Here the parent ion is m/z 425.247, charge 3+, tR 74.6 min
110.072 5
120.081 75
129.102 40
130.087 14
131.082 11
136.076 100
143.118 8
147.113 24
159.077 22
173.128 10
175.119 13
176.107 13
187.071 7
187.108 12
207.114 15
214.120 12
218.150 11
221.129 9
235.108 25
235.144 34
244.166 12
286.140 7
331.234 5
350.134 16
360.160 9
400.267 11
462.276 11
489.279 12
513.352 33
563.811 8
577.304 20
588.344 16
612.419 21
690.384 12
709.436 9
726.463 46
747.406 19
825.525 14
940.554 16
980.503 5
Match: VYADVNVLRPK
How sure: confident
PTMs: none
Molecular formula: C58H96N16O16
Share of listed intensity explained: 60%
Assignments: 147.113 = y1, 244.166 = y2, 400.267 = y3, 513.352 = y4, 612.419 = y5, 726.463 = y6, 825.525 = y7, 940.554 = y8, 129.102 = y1-H2O, 130.087 = y1-NH3, 709.436 = y6-NH3, 235.144 = a2, 187.071 = internal AD, 207.114 = internal YA-CO, 214.120 = internal VN, 235.108 = internal YA, 286.140 = internal ADV, 350.134 = internal YAD, 136.076 = imm Y
Further peaks fit a co-eluting peptide: TGLDMLAK/2 at m/z 424.73, with 159.077 = b2, 218.150 = y2, 331.234 = y3, 462.276 = y4, 577.304 = y5, 690.384 = y6, 747.406 = y7

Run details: enzyme=trypsin. Mass spectrometer used: Q Exactive.